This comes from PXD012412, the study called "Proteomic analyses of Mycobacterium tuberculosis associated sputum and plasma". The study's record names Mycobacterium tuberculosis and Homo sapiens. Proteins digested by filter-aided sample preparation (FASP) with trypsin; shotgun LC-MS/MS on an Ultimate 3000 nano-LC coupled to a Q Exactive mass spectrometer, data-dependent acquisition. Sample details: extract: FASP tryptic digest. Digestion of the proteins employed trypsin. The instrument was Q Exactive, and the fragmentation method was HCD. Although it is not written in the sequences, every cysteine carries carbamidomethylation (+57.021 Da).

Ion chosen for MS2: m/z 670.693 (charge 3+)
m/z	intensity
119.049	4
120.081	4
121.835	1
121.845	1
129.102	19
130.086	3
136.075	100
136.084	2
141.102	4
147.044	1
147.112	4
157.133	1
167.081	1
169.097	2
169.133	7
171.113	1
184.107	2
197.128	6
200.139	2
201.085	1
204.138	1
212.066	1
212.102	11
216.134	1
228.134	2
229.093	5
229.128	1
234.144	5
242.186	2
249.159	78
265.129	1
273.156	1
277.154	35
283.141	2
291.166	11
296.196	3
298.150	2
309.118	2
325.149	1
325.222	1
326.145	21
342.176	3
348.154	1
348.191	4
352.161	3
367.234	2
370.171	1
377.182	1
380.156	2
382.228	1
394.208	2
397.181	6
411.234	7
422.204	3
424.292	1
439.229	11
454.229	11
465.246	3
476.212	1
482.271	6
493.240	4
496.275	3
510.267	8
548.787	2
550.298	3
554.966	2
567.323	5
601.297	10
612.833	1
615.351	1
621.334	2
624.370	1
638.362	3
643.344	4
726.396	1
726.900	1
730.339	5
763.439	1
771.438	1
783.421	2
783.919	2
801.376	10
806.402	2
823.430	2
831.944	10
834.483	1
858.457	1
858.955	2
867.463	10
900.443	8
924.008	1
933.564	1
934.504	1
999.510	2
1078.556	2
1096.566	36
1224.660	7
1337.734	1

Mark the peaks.
y1	147.112
y2	234.144
y3	291.166
y4	454.229
y5	601.297
y6	730.339
y7	801.376
y8	900.443
y9	999.510
y10	1096.566
y10++	548.787
y11	1224.660
y11++	612.833
y12	1337.734
y13++	726.396
y14++	783.421
y15++	831.944
y15+++	554.966
y16++	867.463
y17++	924.008
b2	277.154
b3	348.191
y1-H2O	129.102
y1-NH3	130.086
y2-H2O	216.134
y3-H2O	273.156
y10-H2O	1078.556
y15-NH3++	823.430
y16-H2O++	858.457
y16-NH3++	858.955
a2	249.159
internal AP-CO	141.102
internal AP	169.097
internal PV-CO	169.133
internal VA	171.113
internal PN-CO	184.107
internal PV	197.128
internal NL-CO	200.139
internal AE	201.085
internal PN	212.102
internal NL	228.134
internal NN	229.093
internal LK	242.186
internal APN	283.141
internal PVV	296.196
internal KPV	325.222
internal PNN	326.145
internal NNL	342.176
internal AEF	348.154
internal PVVA	367.234
internal APNN	397.181
internal KPVV	424.292
internal PNNL	439.229
internal PVVAE	496.275
internal PNNLK	567.323
internal PVVAEF	643.344
immonium F	120.081
immonium Y	136.075
y13++ 13C	726.900
y14++ 13C	783.919

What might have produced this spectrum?
1) YLAPNNLKPVVAEFYGSK - firm, 99%